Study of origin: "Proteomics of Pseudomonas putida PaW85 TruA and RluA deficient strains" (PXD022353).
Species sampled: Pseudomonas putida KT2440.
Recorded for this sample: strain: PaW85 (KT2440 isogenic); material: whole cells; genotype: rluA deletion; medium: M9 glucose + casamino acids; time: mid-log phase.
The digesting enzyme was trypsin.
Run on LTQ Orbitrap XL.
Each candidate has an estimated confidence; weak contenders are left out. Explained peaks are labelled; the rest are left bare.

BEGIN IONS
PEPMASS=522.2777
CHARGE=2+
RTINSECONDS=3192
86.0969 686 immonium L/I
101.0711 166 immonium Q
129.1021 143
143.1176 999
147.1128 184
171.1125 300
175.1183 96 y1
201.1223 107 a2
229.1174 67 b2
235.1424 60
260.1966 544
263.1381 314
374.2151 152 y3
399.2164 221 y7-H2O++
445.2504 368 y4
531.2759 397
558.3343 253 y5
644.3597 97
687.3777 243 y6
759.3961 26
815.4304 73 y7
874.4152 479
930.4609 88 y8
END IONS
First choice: LDQELAAQR
Estimated probability: 99%
Also possible: none
Modified residues: none; Elemental formula: C43H74N14O16; Calculated mass: 1042.5407 Da; Error: +0.1 ppm; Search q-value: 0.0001; Protein: Nuclease SbcCD subunit C (sbcC, Q88LB1); Protein positions: 383-391; Organism: Pseudomonas putida; Measured neutral mass: 1042.541 Da